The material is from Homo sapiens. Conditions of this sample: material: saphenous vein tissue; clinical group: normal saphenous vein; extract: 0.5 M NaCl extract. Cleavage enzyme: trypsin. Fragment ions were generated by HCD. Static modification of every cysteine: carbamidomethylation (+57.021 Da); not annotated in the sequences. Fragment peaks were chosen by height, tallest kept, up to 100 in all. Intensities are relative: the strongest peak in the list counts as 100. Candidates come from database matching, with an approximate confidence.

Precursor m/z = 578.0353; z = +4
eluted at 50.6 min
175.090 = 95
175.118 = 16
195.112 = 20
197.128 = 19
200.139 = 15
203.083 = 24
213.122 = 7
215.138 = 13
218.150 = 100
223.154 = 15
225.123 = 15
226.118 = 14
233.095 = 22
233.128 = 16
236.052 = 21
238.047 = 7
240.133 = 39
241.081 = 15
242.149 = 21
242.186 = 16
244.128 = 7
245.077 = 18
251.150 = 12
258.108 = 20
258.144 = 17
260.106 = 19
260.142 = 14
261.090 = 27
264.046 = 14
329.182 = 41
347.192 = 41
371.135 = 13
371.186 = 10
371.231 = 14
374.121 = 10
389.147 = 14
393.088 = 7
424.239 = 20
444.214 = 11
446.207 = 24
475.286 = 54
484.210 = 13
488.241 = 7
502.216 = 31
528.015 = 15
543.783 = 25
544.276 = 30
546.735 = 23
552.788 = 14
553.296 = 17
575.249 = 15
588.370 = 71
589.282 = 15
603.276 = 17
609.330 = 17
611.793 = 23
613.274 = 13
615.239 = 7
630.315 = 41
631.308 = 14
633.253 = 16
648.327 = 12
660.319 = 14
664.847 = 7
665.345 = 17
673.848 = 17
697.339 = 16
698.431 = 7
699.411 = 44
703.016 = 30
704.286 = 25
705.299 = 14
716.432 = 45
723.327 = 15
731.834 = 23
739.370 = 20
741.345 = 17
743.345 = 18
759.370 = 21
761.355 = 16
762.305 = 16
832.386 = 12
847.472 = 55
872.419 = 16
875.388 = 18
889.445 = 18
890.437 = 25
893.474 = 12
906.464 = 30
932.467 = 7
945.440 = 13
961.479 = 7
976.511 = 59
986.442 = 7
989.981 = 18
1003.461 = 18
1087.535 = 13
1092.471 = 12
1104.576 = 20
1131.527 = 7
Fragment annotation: 175.090 [a2], 200.139 [y2-H2O], 203.083 [b2], 218.150 [y2], 233.095 [int ME-CO], 240.133 [int EK-H2O], 242.149 [int LQ], 242.186 [int LK], 244.128 [int KD], 245.077 [int DE], 258.108 [int QE], 258.144 [int EK], 260.106 [int MQ], 260.142 [int MK], 261.090 [int ME], 329.182 [y3-H2O], 347.192 [y3], 371.135 [int QEM-H2O], 371.231 [int LKE], 374.121 [int DEE], 389.147 [int QEM], 424.239 [y7²⁺], 446.207 [b4], 475.286 [y4], 502.216 [int KDEE], 543.783 [y9-H2O²⁺], 544.276 [y9-NH3²⁺], 546.735 [b9²⁺], 552.788 [y9²⁺], 575.249 [b5], 588.370 [y5], 603.276 [b10²⁺], 609.330 [y10²⁺], 660.319 [y16³⁺], 664.847 [y11-H2O²⁺], 665.345 [y11-NH3²⁺], 673.848 [y11²⁺], 699.411 [y6-NH3], 703.016 [y17³⁺], 704.286 [b6], 716.432 [y6], 723.327 [b12-NH3²⁺], 731.834 [b12²⁺], 739.370 [y12²⁺], 832.386 [b7], 847.472 [y7], 932.467 [y15²⁺], 976.511 [y8], 989.981 [y16²⁺], 1087.535 [y9-NH3], 1092.471 [b9], 1104.576 [y9]
Interpretation: AMKDEEKMELQEMQLKEAK, probability 50%; AMKDEEKMEIQEMQLKEAK, probability 50%
Leucine and isoleucine cannot be told apart here.
Precursor neutral mass: 2308.112 Da